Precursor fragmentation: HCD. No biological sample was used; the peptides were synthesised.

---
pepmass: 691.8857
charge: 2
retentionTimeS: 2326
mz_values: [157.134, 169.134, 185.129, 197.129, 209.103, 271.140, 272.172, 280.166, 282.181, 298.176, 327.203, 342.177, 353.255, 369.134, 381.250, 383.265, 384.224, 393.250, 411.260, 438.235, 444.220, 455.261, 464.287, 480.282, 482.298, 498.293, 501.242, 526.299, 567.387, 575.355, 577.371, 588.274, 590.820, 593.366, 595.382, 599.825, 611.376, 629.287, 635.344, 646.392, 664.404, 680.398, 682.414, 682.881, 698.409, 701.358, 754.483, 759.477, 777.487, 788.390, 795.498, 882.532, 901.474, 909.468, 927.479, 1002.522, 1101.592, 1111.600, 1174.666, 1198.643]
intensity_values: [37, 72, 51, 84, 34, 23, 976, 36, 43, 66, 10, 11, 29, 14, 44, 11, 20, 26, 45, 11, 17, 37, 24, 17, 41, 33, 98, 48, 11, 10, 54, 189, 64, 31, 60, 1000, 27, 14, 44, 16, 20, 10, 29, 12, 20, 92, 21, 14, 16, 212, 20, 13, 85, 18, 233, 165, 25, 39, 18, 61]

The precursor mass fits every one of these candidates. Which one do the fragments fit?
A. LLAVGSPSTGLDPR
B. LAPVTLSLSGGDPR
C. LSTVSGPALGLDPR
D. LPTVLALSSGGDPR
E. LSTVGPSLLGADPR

Answer: B
The number of matched b and y ions is 3 for A, 21 for B, 3 for C, 11 for D and 3 for E.

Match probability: 99%
Ion assignments:
  272.172 y2
  444.220 y4
  501.242 y5
  588.274 y6
  701.358 y7
  788.390 y8
  901.474 y9
  1002.522 y10
  1101.592 y11
  1198.643 y12
  599.825 y12^2+
  635.344 y13^2+
  185.129 b2
  282.181 b3
  381.250 b4
  482.298 b5
  595.382 b6
  682.414 b7
  795.498 b8
  882.532 b9
  1111.600 b12
  342.177 y7-18^2+
  590.820 y12-18^2+
  464.287 b5-18
  577.371 b6-18
  664.404 b7-18
  777.487 b8-18
  157.134 a2
  353.255 a4
  567.387 a6
  682.881 prec-18^2+
  169.134 int(PV-28)
  197.129 int(PV)
  280.166 int(PVT-18)
  298.176 int(PVT)
  411.260 int(PVTL)
  498.293 int(PVTLS)
  611.376 int(PVTLSL)